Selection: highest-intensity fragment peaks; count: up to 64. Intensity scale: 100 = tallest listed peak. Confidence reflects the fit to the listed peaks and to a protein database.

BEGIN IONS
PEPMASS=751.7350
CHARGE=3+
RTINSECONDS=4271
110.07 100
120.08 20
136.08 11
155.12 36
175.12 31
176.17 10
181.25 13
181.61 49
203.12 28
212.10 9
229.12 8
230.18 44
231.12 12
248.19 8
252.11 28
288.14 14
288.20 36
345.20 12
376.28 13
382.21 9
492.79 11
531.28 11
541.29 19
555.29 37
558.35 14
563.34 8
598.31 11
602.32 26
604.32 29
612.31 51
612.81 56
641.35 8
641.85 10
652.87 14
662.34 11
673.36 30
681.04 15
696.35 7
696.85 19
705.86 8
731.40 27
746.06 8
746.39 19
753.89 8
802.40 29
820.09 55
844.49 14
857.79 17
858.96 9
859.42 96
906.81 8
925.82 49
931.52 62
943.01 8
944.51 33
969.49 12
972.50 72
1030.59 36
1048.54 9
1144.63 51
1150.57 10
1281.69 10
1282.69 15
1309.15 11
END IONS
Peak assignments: [(175.12, "y1+"), (288.20, "y2+"), (731.40, "y6+"), (844.49, "y7+"), (931.52, "y8+"), (1030.59, "y9+"), (1144.63, "y10+"), (1281.69, "y11+"), (641.35, "y11++"), (345.20, "b1+"), (531.28, "b2+"), (602.32, "b3+"), (673.36, "b4+"), (802.40, "b5+"), (859.42, "b6+"), (972.50, "b7+"), (555.29, "b8++"), (612.31, "b9++"), (696.35, "b11-H2O++"), (696.85, "b11-NH3++"), (944.51, "a7+"), (746.06, "prec-NH3+++"), (229.12, "int(VE)"), (252.11, "int(HN)"), (110.07, "imm H"), (612.81, "b9++ isotope"), (641.85, "y11++ isotope"), (746.39, "prec-NH3+++ isotope"), (1282.69, "y11+ isotope")]
Proposed peptide: [+229.1629]-DWAAEGLHNVSISQVELR - near certain, 99%
Modifications: a TMT 6/10/11-plex tag on the N-terminus
Molecular formula: C96[13C]4H158N27[15N]O31
Calculated monoisotopic mass: 2252.1752 Da
Explained intensity: 61%
Bonds covered: 14 of 17
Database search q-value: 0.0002
Protein match: Ribonucleoside-diphosphate reductase 1 subunit alpha (nrdA, P00452)
Protein positions: 27-44
Organism: Escherichia coli
Precursor neutral mass: 2252.183 Da
Stretches of unproven order: S13-E16

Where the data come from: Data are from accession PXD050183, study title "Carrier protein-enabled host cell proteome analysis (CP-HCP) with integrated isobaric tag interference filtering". This one is from Escherichia coli. Sample details: strain: DH5-alpha; material: cell lysate digest; medium: LB broth. Digestion was done with trypsin. Instrument: Orbitrap Fusion; fragmentation: HCD.